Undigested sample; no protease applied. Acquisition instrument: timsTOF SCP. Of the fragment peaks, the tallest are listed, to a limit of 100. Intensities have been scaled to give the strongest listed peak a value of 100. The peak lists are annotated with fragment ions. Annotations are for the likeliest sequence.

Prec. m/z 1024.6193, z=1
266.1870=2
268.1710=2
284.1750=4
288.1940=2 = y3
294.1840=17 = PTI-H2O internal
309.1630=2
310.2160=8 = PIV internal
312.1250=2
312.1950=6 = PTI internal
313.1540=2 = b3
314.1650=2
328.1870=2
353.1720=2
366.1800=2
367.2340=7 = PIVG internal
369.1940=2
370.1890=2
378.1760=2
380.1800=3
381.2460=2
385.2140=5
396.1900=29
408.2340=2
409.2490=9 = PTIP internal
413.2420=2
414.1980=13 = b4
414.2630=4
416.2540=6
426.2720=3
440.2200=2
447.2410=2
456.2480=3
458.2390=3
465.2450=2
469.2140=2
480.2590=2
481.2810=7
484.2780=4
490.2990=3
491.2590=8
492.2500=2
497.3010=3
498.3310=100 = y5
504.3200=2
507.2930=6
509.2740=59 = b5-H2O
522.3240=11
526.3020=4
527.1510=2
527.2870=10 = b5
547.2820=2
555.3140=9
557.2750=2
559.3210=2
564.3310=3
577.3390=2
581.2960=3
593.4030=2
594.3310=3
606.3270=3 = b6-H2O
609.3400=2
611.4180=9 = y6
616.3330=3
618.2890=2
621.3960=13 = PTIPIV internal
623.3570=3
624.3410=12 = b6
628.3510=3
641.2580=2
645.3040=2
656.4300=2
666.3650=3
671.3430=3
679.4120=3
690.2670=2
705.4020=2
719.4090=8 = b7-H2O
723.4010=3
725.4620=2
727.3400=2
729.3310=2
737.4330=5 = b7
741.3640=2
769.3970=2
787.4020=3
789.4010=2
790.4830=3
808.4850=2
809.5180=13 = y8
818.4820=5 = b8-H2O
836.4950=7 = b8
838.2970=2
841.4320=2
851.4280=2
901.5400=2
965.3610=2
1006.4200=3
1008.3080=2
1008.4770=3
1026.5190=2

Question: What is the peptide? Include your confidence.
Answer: SQPTIPIVGI (99%)

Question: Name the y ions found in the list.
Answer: y3, y5, y6 and y8.

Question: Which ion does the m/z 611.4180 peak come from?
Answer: The peak at m/z 611.4180 is the ion y6, which here means the last 6 residues (IPIVGI), charge 1+.